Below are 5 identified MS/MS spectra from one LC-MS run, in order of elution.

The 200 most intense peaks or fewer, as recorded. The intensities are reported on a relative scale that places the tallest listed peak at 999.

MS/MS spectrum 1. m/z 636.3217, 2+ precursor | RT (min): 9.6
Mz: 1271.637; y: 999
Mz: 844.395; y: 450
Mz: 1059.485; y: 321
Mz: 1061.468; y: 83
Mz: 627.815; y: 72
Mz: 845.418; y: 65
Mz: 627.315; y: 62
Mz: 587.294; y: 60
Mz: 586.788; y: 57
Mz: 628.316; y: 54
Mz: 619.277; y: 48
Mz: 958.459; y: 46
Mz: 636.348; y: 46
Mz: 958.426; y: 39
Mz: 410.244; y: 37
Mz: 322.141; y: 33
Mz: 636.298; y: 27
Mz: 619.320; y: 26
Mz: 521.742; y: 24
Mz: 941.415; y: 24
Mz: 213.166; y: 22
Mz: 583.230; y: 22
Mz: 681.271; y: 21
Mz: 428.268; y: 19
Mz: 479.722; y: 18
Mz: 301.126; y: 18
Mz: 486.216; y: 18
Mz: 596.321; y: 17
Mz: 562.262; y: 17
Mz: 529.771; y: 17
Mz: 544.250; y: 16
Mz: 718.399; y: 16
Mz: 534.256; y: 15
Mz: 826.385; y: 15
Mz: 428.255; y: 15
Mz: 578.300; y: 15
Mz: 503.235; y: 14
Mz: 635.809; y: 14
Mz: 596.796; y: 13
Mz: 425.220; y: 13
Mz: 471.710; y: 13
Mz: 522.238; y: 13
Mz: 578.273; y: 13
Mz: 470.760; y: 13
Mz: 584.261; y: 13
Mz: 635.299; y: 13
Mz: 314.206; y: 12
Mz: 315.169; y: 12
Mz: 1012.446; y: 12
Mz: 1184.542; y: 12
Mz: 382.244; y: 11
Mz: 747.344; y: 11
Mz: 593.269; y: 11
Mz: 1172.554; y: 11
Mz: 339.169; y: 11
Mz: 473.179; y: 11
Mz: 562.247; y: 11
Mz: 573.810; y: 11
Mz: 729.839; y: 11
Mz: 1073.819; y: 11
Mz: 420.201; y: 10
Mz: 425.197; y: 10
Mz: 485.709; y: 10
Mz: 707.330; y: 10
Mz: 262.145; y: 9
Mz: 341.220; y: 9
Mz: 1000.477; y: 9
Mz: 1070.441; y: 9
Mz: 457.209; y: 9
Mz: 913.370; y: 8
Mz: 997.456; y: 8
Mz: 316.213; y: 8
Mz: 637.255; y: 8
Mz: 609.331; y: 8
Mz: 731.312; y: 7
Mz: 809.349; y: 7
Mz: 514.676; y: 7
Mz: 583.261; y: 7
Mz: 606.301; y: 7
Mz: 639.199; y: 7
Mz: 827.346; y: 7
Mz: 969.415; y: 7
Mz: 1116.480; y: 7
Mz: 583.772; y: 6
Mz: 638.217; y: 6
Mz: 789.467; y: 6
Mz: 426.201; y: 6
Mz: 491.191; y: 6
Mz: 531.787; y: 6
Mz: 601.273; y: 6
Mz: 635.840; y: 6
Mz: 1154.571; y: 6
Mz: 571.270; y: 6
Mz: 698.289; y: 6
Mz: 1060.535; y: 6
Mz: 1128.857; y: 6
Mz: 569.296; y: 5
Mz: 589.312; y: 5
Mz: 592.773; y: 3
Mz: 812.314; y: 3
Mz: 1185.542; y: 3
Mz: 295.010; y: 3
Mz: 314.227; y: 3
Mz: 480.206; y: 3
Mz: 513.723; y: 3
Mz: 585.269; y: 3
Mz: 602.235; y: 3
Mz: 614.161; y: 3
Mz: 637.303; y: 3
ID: VITNPQGHYDK
Probability: 0.99
Formula: C56H86N16O18
Monoisotopic mass: 1270.6306 Da
Precursor mass error: -1.4 ppm
Neutral mass: 1270.629 Da
Matched peaks:
1271.637 parent
844.395 y7
1059.485 y9
627.815 parent-17^2+
627.315 parent-18^2+
587.294 y10^2+ isotope
586.788 y10^2+
628.316 parent-17^2+ isotope
619.277 y5
958.426 y8
410.244 b4-18
521.742 y9-17^2+
941.415 y8-17
479.722 y8^2+
562.262 y4
544.250 y4-18
826.385 y7-18
428.255 b4
578.273 y10-17^2+
314.206 b3
747.344 y6
1172.554 y10
473.179 internal GHYD
420.201 internal PQGH
425.197 y3
583.261 internal PQGHY
426.201 y3 isotope
601.273 y5-18
1154.571 y10-18
698.289 internal PQGHYD

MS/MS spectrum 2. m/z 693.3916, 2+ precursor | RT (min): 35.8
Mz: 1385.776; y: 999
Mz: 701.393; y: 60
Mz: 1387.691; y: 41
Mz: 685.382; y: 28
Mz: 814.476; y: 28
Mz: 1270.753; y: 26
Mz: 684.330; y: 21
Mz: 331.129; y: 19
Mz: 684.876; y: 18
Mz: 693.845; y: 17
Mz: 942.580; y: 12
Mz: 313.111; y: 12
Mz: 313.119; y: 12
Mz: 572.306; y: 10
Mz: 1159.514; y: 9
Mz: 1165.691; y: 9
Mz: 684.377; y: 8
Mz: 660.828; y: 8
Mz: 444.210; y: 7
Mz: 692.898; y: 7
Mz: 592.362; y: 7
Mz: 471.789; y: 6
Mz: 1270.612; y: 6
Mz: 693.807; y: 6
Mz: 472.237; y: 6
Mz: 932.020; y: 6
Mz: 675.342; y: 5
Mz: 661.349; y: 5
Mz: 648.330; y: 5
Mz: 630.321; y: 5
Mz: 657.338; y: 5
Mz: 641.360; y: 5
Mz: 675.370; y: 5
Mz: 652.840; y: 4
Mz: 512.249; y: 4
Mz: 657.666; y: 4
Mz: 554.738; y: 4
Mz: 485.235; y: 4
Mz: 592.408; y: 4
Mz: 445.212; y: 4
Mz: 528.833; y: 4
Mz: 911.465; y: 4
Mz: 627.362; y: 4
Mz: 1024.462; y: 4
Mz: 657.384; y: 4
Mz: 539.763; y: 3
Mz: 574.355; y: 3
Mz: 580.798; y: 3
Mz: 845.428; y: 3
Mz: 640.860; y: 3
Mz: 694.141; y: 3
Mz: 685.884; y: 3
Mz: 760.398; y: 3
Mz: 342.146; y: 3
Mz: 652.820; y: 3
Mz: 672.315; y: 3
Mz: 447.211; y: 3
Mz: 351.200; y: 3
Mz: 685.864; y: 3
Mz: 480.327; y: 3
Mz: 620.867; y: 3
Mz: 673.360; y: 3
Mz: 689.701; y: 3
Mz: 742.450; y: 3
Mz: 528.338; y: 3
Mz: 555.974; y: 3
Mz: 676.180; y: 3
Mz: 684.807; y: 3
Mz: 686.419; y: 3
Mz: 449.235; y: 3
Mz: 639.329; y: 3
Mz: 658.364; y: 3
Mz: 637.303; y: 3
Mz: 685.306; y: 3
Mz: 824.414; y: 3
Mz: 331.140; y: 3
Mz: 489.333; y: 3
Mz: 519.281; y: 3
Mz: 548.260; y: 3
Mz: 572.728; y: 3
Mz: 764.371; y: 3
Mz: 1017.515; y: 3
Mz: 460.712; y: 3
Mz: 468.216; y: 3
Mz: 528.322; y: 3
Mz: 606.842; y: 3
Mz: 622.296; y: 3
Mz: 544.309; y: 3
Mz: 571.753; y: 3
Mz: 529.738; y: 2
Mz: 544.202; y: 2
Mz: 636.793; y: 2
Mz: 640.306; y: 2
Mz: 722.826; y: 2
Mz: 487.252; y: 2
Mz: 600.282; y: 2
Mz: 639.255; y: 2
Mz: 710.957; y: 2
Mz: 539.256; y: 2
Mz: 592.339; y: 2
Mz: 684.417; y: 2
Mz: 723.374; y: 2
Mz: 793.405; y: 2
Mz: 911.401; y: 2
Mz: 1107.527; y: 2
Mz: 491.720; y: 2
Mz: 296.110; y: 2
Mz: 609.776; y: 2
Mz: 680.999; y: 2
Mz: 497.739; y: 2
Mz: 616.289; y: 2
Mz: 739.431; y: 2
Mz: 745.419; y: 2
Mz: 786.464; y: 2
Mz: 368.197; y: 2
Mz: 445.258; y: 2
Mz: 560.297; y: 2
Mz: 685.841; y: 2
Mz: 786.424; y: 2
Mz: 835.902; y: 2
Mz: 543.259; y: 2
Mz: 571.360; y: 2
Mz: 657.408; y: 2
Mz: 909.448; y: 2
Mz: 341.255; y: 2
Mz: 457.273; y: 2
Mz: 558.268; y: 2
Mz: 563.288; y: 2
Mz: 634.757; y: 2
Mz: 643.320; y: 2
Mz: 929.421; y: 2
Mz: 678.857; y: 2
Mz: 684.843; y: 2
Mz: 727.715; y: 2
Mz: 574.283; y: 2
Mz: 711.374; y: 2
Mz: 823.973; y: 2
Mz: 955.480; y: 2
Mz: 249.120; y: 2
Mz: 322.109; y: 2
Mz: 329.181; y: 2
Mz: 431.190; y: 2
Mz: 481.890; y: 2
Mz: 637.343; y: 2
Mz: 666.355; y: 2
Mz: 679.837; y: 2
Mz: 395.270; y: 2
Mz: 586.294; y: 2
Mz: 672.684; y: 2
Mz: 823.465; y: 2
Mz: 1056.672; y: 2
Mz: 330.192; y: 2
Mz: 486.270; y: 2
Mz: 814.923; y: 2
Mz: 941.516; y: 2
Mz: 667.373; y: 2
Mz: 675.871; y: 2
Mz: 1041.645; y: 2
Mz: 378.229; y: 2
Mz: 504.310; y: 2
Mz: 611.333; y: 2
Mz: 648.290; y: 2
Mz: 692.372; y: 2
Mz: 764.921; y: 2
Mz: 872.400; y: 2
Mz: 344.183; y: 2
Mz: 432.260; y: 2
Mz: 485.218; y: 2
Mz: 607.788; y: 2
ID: DSQLKLPQTLSR
Probability: 0.90
Formula: C59H104N18O20
Monoisotopic mass: 1384.7674 Da
Precursor mass error: +0.9 ppm
Protein match: Anterior gradient 2, protein disulphide isomerase family member (AGR2, F1N3J3)
Location: 35-46
Neutral mass: 1384.769 Da
Matched peaks:
1385.776 parent
701.393 y6
685.382 b6
814.476 y7
1270.753 y11
331.129 b3
684.876 parent-17^2+
942.580 y8
313.111 b3-18
572.306 b5
1165.691 y10-18
684.377 parent-18^2+
444.210 b4
592.362 y10^2+
471.789 y8^2+
445.212 b4 isotope
627.362 y11-17^2+
351.200 y6^2+
528.338 y9^2+
544.309 a5
667.373 b6-18

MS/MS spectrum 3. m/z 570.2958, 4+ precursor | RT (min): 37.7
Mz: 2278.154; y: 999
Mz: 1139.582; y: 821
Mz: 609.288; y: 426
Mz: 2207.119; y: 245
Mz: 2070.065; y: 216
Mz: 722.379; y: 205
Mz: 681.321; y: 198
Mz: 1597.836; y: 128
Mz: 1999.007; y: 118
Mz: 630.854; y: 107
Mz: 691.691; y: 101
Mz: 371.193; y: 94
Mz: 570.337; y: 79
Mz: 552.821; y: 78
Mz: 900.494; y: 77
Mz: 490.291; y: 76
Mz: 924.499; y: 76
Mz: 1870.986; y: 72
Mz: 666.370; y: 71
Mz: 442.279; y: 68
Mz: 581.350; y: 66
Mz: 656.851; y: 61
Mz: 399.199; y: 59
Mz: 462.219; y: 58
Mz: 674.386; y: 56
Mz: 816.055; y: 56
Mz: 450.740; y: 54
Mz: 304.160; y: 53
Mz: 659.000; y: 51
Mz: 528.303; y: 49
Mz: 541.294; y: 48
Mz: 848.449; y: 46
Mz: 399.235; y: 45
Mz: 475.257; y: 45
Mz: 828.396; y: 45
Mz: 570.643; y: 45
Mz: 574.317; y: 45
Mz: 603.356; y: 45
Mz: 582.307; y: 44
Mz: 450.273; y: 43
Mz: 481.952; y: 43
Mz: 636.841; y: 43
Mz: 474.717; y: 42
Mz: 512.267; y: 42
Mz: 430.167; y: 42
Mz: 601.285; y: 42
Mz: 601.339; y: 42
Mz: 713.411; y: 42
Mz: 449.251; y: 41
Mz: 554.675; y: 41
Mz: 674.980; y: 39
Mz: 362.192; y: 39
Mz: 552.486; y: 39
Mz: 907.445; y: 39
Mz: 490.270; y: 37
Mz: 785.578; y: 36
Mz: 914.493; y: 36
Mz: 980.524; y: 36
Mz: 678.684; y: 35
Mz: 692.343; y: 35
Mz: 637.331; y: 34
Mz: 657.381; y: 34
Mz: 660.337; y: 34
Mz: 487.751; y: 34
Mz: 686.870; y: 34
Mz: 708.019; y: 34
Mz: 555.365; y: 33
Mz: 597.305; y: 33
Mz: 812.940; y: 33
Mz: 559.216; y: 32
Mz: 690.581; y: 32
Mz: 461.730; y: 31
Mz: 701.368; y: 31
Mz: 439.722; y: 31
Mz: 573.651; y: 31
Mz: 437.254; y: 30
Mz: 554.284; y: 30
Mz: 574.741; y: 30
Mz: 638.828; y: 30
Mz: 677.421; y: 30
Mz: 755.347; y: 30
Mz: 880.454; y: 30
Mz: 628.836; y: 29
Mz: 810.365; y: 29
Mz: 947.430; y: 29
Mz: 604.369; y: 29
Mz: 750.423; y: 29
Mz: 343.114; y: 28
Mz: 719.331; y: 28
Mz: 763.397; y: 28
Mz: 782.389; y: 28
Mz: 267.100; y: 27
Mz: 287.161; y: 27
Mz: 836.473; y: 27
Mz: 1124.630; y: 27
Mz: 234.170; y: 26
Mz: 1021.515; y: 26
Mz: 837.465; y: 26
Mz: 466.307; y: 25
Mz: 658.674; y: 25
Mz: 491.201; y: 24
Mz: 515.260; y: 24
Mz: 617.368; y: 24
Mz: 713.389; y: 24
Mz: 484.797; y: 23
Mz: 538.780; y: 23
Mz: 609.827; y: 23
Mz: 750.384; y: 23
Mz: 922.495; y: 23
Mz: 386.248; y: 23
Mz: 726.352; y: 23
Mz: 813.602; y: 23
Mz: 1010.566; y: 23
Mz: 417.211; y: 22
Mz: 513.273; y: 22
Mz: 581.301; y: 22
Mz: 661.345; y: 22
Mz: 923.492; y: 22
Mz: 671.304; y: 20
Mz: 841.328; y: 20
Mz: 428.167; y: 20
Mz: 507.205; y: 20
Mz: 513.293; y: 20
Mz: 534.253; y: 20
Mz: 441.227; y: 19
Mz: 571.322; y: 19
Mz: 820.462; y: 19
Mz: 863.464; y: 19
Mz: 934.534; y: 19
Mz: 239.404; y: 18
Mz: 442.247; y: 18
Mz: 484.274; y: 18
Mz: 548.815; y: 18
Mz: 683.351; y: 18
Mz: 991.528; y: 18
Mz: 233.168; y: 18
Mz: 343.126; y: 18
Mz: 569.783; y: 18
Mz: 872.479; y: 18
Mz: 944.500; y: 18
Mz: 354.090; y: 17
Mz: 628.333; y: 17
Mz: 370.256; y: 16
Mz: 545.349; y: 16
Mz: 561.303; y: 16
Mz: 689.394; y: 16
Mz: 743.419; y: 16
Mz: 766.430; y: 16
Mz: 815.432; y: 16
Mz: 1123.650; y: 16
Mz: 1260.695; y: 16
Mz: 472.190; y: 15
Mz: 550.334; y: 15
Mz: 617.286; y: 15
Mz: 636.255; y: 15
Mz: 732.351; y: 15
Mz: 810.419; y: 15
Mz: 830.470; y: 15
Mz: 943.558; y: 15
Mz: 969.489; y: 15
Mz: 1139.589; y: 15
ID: AHAEGSTVVRPLLHEFTEER
Probability: 0.99
Formula: C99H156N30O32
Monoisotopic mass: 2277.1502 Da
Precursor mass error: +1.7 ppm
Protein match: Maltase-glucoamylase 2 (putative) (MGAM, G3N3S2)
Location: 1602-1621
Neutral mass: 2277.154 Da
Matched peaks:
2278.154 parent
1139.582 parent^2+
2207.119 y19
2070.065 y18
681.321 y5
1597.836 b15
1999.007 y17
666.370 b13^2+
304.160 y2
659.000 b18^3+
582.307 b16^3+
490.270 b14^3+
914.493 b17-18^2+
657.381 b13-18^2+
812.940 y13^2+
810.365 y6
947.430 y7
763.397 y12^2+
609.827 b12^2+
534.253 y4
863.464 y14^2+

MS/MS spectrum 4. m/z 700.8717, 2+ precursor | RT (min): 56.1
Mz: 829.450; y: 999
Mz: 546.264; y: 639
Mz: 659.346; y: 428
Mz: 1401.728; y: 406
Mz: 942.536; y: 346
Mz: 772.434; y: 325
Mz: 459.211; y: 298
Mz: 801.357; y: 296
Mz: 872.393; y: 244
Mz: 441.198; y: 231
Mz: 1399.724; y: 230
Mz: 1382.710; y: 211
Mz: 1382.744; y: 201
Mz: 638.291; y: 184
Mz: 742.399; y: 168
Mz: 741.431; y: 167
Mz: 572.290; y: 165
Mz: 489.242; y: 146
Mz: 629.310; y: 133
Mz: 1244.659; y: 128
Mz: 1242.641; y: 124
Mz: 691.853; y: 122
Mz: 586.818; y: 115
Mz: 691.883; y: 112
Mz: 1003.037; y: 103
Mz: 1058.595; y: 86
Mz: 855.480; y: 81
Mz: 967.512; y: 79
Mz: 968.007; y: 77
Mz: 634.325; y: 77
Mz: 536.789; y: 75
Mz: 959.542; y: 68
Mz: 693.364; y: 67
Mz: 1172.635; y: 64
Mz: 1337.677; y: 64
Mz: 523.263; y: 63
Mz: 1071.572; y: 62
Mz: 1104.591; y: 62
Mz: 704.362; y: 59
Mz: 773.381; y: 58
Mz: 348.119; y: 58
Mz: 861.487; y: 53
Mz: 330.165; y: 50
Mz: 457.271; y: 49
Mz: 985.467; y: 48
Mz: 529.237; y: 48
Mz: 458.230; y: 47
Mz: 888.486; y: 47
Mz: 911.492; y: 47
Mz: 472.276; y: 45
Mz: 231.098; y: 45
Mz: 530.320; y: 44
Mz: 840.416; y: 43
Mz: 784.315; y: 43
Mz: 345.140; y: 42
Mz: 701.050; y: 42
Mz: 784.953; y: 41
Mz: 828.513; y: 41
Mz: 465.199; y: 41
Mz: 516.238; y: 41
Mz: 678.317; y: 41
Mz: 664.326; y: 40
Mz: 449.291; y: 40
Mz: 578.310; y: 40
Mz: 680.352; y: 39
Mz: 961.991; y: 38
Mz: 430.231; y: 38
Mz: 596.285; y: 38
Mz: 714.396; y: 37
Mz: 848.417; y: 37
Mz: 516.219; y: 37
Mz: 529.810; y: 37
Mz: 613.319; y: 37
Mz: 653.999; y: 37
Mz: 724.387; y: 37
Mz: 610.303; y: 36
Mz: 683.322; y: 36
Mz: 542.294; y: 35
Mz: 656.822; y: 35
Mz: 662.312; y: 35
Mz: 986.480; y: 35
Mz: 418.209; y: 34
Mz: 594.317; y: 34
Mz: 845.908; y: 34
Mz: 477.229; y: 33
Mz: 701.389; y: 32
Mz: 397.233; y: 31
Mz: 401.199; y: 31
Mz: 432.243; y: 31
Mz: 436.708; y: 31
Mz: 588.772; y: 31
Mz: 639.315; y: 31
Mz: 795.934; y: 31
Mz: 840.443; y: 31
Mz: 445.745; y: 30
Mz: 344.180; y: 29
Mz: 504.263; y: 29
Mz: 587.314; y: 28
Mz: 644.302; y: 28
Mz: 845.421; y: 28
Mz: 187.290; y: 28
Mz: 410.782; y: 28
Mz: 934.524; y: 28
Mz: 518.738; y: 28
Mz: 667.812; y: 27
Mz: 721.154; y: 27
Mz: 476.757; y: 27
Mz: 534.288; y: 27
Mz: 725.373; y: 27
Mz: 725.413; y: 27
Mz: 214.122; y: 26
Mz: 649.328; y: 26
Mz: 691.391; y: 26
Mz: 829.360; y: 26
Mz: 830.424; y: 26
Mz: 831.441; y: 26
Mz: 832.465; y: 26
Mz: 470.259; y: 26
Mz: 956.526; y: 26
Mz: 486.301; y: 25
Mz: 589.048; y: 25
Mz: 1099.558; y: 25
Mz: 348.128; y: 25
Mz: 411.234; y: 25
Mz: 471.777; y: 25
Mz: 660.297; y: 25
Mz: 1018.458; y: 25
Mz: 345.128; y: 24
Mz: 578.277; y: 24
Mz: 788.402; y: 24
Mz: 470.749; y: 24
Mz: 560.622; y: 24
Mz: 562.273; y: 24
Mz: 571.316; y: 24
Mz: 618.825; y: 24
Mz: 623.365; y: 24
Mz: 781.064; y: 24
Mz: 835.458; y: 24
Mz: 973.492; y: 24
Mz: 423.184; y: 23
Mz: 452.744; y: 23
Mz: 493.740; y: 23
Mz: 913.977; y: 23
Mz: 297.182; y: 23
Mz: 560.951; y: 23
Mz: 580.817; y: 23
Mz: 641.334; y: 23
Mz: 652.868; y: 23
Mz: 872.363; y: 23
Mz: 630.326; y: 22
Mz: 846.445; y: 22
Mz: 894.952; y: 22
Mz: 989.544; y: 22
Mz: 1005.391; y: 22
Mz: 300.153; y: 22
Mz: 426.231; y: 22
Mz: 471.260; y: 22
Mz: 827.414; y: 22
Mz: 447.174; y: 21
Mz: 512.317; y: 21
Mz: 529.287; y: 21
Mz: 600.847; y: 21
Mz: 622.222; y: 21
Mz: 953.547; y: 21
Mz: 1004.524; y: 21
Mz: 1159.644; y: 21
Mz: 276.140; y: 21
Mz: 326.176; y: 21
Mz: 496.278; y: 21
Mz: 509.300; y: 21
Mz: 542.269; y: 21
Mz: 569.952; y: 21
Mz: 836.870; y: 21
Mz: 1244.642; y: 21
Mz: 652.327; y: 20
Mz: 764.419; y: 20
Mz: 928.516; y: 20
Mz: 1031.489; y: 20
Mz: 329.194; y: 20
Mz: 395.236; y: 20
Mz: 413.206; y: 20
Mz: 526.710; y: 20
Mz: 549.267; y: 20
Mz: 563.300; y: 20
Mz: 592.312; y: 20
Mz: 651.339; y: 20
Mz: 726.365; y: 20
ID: DITEIGLLGAQDR
Probability: 0.99
Formula: C59H101N17O22
Monoisotopic mass: 1399.7307 Da
Precursor mass error: -1.3 ppm
Protein match: Polyunsaturated fatty acid lipoxygenase ALOX15 (ALOX15, P27479)
Location: 502-514
Neutral mass: 1399.729 Da
Matched peaks:
829.450 y8
546.264 y5
659.346 y6
942.536 y9
772.434 y7
459.211 b4
441.198 b4-18
742.399 b7
572.290 b5
489.242 y4
629.310 b6
586.818 y11^2+
855.480 b8
1172.635 y11
1071.572 y10
330.165 b3
529.237 y5-17
231.098 internal TE
578.310 y11-17^2+
724.387 b7-18
418.209 y3
344.180 internal ITE
471.777 y9^2+
641.334 y6-18
300.153 internal EIG

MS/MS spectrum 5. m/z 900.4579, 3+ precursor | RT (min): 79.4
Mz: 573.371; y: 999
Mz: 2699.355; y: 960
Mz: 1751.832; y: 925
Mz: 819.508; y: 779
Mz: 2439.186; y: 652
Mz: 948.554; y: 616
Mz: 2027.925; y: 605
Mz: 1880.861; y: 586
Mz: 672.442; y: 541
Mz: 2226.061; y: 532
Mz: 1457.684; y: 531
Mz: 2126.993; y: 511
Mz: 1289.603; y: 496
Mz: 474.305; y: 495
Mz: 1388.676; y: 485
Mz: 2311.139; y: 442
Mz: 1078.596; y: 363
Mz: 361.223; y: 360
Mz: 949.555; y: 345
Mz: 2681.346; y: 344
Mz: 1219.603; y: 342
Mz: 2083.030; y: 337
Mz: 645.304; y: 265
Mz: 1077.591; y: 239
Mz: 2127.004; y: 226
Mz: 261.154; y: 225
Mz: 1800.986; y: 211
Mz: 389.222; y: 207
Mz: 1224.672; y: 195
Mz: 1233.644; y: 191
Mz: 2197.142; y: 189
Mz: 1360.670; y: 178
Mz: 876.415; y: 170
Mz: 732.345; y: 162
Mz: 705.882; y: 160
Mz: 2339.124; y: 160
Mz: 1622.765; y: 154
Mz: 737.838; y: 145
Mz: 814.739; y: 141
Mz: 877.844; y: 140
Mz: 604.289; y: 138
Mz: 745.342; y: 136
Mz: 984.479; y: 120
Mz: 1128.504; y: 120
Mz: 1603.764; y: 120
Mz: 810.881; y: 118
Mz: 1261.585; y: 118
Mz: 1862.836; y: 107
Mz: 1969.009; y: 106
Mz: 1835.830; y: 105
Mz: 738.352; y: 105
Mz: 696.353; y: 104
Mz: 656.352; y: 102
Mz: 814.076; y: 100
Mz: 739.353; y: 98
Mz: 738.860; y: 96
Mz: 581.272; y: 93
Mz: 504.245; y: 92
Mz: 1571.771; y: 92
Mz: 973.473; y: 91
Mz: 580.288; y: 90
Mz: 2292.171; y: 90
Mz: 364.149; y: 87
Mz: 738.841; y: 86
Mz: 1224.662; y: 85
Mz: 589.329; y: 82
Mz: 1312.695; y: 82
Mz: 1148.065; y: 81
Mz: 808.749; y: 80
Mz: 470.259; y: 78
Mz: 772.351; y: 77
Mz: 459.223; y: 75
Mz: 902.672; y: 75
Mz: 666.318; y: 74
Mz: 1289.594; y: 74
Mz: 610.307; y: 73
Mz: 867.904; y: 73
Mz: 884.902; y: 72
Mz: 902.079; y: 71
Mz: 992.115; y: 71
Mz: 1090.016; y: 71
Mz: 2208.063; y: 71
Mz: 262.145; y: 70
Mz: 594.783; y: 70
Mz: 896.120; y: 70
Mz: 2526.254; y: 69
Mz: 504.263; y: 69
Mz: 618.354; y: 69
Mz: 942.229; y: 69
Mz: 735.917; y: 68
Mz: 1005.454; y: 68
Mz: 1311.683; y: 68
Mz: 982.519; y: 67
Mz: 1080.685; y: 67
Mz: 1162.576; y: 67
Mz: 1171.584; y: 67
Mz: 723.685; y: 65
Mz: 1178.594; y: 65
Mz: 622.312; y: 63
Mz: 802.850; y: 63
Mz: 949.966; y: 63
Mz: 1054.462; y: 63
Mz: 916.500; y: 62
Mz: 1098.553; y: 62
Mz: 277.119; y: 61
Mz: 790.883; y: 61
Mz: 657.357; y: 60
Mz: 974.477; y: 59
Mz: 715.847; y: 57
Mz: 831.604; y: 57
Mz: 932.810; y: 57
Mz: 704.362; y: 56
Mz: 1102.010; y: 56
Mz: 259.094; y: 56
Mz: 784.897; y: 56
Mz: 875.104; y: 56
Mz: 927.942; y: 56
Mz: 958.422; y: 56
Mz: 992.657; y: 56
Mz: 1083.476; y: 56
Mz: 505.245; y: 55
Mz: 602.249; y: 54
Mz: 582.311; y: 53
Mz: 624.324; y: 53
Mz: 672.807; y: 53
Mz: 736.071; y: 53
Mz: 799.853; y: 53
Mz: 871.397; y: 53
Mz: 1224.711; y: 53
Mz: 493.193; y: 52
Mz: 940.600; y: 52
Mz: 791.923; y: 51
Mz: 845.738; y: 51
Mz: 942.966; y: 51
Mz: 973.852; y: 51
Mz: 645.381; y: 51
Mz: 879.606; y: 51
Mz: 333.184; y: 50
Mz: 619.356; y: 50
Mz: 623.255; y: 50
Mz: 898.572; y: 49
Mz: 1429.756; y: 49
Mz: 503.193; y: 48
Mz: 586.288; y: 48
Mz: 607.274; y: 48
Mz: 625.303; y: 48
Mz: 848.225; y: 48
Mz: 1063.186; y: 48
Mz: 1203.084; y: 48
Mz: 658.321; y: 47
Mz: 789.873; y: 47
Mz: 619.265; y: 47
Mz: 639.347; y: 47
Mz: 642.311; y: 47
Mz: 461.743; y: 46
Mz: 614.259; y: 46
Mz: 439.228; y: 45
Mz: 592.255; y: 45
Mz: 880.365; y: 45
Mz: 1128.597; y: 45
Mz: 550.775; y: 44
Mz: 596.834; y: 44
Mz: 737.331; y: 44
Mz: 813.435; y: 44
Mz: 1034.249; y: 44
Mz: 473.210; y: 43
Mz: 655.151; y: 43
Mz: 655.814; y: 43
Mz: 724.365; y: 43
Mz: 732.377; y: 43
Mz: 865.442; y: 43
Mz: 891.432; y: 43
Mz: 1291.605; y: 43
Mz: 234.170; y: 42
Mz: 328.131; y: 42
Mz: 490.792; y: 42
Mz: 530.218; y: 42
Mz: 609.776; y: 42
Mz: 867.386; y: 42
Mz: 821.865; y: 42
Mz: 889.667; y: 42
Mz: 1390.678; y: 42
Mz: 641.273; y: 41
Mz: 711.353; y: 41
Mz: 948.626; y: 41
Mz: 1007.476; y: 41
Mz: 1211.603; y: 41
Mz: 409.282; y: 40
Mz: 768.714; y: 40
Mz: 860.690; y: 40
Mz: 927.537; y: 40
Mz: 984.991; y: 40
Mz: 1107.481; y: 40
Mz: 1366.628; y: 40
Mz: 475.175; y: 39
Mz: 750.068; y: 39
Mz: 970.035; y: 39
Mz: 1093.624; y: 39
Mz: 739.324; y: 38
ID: IFQDLDADKDGAVSFEEFVVLVSR
Probability: 0.99
Formula: C122H187N29O40
Monoisotopic mass: 2698.3490 Da
Precursor mass error: +1.1 ppm
Protein match: Protein S100-A12 (S100A12, P79105)
Location: 57-80
Neutral mass: 2698.352 Da
Matched peaks:
573.371 y5
2699.355 parent
1751.832 b16
819.508 y7
2439.186 y22
948.554 y8
2027.925 b18
1880.861 b17
672.442 y6
2226.061 b20
1457.684 b14-18
2126.993 b19
1289.603 b12
474.305 y4
1388.676 b13
2311.139 y21
361.223 y3
949.555 y8 isotope
1219.603 b22^2+
2083.030 y19
645.304 b12^2+
1077.591 y9
389.222 b3
1360.670 a13
876.415 b16^2+
732.345 b6
705.882 y12^2+
2339.124 b21
1622.765 b15
1862.836 b17-18
738.352 b14^2+
656.352 y11^2+
738.860 b14^2+ isotope
581.272 b10^2+
504.245 b4
364.149 internal SFE
1224.662 y10
1312.695 y11 isotope
867.904 b16-17^2+
2208.063 b20-18
1005.454 b18-18^2+
1311.683 y11
1098.553 y20^2+
277.119 internal FE
704.362 a6
259.094 internal EE
505.245 b4 isotope
493.193 internal SFEE
609.776 b11^2+
1211.603 y22-17^2+

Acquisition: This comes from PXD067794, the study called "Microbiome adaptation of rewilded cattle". Taxonomy: Bos taurus. Recorded for this sample: material: feces; setting: rewilded free-ranging herd, forest and coastal foraging; extract: microbial cell protein, in-gel tryptic digest. Digestion enzyme: trypsin. Data were collected on timsTOF Pro.